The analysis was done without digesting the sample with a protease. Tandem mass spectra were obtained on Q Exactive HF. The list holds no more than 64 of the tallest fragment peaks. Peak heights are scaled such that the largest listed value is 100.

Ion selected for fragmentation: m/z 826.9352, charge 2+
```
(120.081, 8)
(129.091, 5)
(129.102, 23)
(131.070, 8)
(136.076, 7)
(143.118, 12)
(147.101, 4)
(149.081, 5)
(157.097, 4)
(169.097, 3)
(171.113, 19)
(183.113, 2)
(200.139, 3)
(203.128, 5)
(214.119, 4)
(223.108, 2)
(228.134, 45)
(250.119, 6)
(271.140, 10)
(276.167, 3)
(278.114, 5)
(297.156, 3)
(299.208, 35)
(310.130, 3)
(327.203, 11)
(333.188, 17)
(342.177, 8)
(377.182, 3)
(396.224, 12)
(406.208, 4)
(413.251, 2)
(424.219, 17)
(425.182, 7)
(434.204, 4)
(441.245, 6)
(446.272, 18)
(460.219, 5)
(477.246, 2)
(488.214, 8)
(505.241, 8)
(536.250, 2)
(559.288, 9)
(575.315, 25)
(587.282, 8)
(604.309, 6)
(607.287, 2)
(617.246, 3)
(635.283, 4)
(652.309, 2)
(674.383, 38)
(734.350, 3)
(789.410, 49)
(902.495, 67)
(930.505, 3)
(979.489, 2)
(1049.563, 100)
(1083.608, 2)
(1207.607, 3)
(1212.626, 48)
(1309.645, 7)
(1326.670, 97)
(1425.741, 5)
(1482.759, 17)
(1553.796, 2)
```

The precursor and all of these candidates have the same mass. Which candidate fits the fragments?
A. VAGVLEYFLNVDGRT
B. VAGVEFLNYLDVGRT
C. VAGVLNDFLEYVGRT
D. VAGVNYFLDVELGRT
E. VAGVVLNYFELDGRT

Candidate D.

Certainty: 99%
Fragment annotation:
120.081 → imm. F
129.102 → internal-GV-CO
136.076 → imm. Y
143.118 → a(2)
157.097 → internal-GV
171.113 → b(2)
200.139 → a(3)
214.119 → internal-VN
228.134 → b(3)
250.119 → internal-NY-CO
271.140 → internal-GVN
276.167 → y(2)
278.114 → internal-NY
299.208 → a(4)
327.203 → b(4)
333.188 → y(3)
342.177 → internal-AGVN
377.182 → internal-VNY
413.251 → a(5)
424.219 → b(5)-NH3
425.182 → internal-NYF
434.204 → internal-GVNY
441.245 → b(5)
446.272 → y(4)
575.315 → y(5)
587.282 → b(6)-NH3
604.309 → b(6)
674.383 → y(6)
734.350 → b(7)-NH3
789.410 → y(7)
902.495 → y(8)
979.489 → b(9)
1049.563 → y(9)
1207.607 → b(11)
1212.626 → y(10)
1309.645 → y(11)-NH3
1326.670 → y(11)
1425.741 → y(12)
1482.759 → y(13)
1553.796 → y(14)